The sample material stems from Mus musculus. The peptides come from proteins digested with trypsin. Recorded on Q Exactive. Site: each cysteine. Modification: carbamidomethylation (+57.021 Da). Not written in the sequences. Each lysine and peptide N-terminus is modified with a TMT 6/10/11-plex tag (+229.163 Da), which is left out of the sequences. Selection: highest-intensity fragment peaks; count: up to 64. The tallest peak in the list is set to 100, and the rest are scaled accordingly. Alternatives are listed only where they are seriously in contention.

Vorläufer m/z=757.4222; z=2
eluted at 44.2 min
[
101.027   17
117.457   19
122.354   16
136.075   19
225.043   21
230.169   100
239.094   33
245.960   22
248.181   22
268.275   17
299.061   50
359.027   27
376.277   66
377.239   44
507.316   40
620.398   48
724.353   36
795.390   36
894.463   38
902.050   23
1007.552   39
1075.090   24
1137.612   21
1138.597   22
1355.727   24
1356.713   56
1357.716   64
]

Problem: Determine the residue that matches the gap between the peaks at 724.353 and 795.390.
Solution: Delta = 71.037; match: alanine (A) (residue mass 71.037).

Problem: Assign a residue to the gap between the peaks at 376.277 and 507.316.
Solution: Gap 131.039: methionine (M), residue mass 131.040.

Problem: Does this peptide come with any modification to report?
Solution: Negative.

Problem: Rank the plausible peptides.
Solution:
1) FMSEAVIMK: 90%

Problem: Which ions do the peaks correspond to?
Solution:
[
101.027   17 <n/a>
117.457   19 <n/a>
122.354   16 <n/a>
136.075   19 <n/a>
225.043   21 <n/a>
230.169   100 <whole tag>
239.094   33 <n/a>
245.960   22 <n/a>
248.181   22 <n/a>
268.275   17 <n/a>
299.061   50 <n/a>
359.027   27 <n/a>
376.277   66 <y1>
377.239   44 <b1>
507.316   40 <y2>
620.398   48 <y3>
724.353   36 <b4>
795.390   36 <b5>
894.463   38 <b6>
902.050   23 <n/a>
1007.552   39 <b7>
1075.090   24 <n/a>
1137.612   21 <y8>
1138.597   22 <b8>
1355.727   24 <n/a>
1356.713   56 <n/a>
1357.716   64 <n/a>
]

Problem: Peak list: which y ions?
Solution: y1, y2, y3 and y8.

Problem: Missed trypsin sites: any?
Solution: No site was missed.

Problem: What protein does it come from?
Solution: Protein-tyrosine kinase 2-beta (Ptk2b, Q9QVP9), residues 471 to 479.

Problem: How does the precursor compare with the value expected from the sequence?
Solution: theoretical_mz=757.4298; error=-10.0 ppm.